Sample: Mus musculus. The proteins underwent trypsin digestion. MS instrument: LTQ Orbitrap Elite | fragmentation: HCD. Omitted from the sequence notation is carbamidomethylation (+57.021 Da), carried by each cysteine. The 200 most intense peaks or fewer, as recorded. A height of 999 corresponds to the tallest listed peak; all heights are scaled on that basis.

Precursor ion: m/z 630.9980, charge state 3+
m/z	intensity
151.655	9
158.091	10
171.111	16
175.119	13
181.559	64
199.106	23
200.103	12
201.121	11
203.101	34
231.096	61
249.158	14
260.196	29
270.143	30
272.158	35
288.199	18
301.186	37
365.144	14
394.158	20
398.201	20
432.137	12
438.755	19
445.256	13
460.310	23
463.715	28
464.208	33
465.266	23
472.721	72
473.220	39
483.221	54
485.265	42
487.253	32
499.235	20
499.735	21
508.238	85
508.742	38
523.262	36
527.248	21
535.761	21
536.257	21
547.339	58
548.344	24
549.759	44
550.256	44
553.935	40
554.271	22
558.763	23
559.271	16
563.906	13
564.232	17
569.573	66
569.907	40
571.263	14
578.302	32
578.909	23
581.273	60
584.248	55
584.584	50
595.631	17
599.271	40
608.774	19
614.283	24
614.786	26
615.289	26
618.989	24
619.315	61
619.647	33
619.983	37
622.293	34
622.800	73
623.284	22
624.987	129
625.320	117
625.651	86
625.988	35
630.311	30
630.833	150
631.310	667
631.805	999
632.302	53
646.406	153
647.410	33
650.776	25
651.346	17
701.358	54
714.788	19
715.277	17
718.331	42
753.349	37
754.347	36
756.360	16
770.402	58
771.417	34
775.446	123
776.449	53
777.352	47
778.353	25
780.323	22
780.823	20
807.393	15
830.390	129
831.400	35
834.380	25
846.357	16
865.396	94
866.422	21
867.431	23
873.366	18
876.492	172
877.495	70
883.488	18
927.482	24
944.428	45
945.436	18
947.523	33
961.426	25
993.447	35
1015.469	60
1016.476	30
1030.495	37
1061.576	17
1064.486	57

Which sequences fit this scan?
1. SSLRGEAENATEVSTVLK - 99%

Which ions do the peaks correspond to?
201.121 -> SL internal; 203.101 -> TE-CO internal; 231.096 -> TE internal; 260.196 -> y2+; 270.143 -> b3-H2O+; 438.755 -> y8++; 460.310 -> y4+; 463.715 -> b9-H2O++; 464.208 -> b9-NH3++; 465.266 -> y9-H2O++; 472.721 -> b9++; 473.220 -> b9++ iso1; 499.235 -> b10-H2O++; 499.735 -> b10-H2O++ iso1; 508.238 -> b10++; 508.742 -> b10++ iso1; 547.339 -> y5+; 548.344 -> y5+ iso1; 549.759 -> b11-H2O++; 550.256 -> b11-NH3++; 558.763 -> b11++; 614.283 -> b12-H2O++; 614.786 -> b12-H2O++ iso1; 615.289 -> b12-H2O++ iso2; 623.284 -> b12++; 624.987 -> parent-H2O+++; 625.320 -> parent-H2O+++ iso1; 625.651 -> parent-H2O+++ iso2; 625.988 -> parent-H2O+++ iso3; 646.406 -> y6+; 647.410 -> y6+ iso1; 701.358 -> b7+; 775.446 -> y7+; 776.449 -> y7+ iso1; 807.393 -> b16-H2O++; 830.390 -> b8+; 831.400 -> b8+ iso1; 876.492 -> y8+; 877.495 -> y8+ iso1; 944.428 -> b9+; 945.436 -> b9+ iso1; 947.523 -> y9+; 1015.469 -> b10+; 1016.476 -> b10+ iso1; 1061.576 -> y10+

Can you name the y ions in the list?
y2, y4, y5, y6, y7, y8, y9 and y10.